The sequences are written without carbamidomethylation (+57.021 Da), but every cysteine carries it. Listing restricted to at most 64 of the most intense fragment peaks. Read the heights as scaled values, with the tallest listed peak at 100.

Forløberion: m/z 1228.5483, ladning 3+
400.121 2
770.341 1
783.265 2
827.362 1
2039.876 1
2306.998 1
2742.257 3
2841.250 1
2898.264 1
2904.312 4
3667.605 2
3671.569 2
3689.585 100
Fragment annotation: {"b9+": 770.34, "b10+": 827.36, "y19+": 2039.88, "y22+": 2307.00, "b32+": 2898.26}
Best match: GSQGSQGPAGP[Oxidation]P[Oxidation]GPP[Oxidation]GPP[Oxidation]GPP[Oxidation]GVSGGGYDFGFEGDFYR
Estimated confidence: very low
Next best: GSQGSQGPAGPP[Oxidation]GP[Oxidation]P[Oxidation]GPP[Oxidation]GPP[Oxidation]GVSGGGYDFGFEGDFYR (very low)
Too few site-determining ions to place the modification firmly.
Neutral mass: 3682.623 Da

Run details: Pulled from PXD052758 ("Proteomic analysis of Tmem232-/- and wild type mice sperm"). The sample analysed here came from Mus musculus. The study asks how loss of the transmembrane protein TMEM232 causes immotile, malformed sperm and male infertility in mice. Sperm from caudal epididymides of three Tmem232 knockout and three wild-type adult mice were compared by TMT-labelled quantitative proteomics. The sample: material: sperm from caudal epididymis; time: 8 weeks old; multiplexed genotypes: Tmem232 knockout and wild type. Proteolysis: trypsin. Instrument: timsTOF Pro. Fragment m/z values are singly charged equivalents where a charge could be assigned, and as recorded otherwise.